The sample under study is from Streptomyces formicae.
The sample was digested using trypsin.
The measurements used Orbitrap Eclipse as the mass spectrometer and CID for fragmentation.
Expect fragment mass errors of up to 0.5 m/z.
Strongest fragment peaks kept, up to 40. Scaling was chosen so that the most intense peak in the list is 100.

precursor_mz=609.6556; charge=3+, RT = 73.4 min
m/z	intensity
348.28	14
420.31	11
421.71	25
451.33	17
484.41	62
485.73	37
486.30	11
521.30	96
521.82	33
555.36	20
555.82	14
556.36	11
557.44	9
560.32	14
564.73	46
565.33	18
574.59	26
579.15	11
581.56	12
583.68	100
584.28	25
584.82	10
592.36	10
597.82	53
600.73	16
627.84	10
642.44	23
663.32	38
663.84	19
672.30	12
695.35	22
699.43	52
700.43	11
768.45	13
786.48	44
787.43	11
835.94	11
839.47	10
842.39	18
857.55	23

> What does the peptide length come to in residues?
Length: 14 residues.

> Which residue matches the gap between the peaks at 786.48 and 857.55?
The distance between the peaks is 71.07, which fits the residue mass of alanine (A), 71.04.

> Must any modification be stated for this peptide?
Yes. On the peptide: a TMTpro tag on the N-terminus and oxidation on M1.

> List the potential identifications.
[+304.2071]-M[+15.9949]WGFQASGSAPIVR
Confidence: near certain

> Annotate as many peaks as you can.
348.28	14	unknown
420.31	11	unknown
421.71	25	unknown
451.33	17	unknown
484.41	62	y4
485.73	37	unknown
486.30	11	unknown
521.30	96	unknown
521.82	33	unknown
555.36	20	y5
555.82	14	b7-H2O++
556.36	11	unknown
557.44	9	unknown
560.32	14	unknown
564.73	46	b7++
565.33	18	unknown
574.59	26	unknown
579.15	11	unknown
581.56	12	unknown
583.68	100	unknown
584.28	25	b8-H2O++
584.82	10	unknown
592.36	10	unknown
597.82	53	unknown
600.73	16	unknown
627.84	10	b9-H2O++
642.44	23	y6
663.32	38	b10-H2O++
663.84	19	unknown
672.30	12	b10++
695.35	22	b3
699.43	52	y7
700.43	11	y7 iso1
768.45	13	b12-H2O++ or y8-H2O
786.48	44	y8
787.43	11	y8 iso1
835.94	11	unknown
839.47	10	unknown
842.39	18	b4
857.55	23	y9

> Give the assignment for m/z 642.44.
At m/z 642.44 the ion is y6, which denotes the last 6 residues (SAPIVR), charge 1+.

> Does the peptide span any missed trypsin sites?
No missed cleavages.